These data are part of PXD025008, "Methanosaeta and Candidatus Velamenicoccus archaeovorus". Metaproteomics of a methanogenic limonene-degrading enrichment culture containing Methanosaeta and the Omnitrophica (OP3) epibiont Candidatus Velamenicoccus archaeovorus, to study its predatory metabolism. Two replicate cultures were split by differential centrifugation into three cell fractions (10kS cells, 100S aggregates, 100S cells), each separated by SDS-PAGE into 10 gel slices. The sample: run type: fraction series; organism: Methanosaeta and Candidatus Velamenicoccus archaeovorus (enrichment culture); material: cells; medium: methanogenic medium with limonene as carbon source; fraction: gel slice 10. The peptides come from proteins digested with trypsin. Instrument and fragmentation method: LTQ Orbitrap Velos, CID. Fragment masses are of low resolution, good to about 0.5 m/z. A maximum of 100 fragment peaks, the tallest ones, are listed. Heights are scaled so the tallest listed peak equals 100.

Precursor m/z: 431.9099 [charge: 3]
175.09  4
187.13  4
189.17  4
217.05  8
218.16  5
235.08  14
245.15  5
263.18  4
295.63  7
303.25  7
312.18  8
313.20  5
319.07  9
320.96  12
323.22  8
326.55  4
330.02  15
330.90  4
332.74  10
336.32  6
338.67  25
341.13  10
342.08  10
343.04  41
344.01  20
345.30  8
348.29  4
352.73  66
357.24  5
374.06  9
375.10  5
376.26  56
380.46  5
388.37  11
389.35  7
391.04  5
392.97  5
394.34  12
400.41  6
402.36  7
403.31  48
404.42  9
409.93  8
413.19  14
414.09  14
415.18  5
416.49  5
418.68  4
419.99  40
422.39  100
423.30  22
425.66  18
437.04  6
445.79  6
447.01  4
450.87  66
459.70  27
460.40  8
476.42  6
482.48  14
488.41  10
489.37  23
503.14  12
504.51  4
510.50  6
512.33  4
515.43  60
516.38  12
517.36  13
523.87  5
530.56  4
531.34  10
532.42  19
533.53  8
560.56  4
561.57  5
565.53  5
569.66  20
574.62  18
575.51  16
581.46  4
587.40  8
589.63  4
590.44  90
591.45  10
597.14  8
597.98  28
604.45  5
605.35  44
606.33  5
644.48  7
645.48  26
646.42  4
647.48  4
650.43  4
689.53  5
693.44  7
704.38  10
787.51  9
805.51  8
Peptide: HPIQEVTLGATK (99%)
Formula: C57H96N16O18 | Monoisotopic mass: 1292.7089 Da | Precursor error: -0.8 ppm | Matched intensity: 37% | Bond coverage: 9 of 11 | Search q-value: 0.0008 | Stretches of unproven order: H1-P2, A10-T11
Peak identities:
ion	m/z
b2	235.08
y3	319.07
y7 2+	345.30
b3	348.29
b6 2+	352.73
y4	376.26
b7 2+	403.31
b8-H2O 2+	450.87
b8 2+	459.70
b4	476.42
b9 2+	488.41
y5	489.37
b11 2+	574.62
y6	590.44
y6 isotope	591.45
b5	605.35
b5 isotope	606.33
y7	689.53
b6	704.38
b7	805.51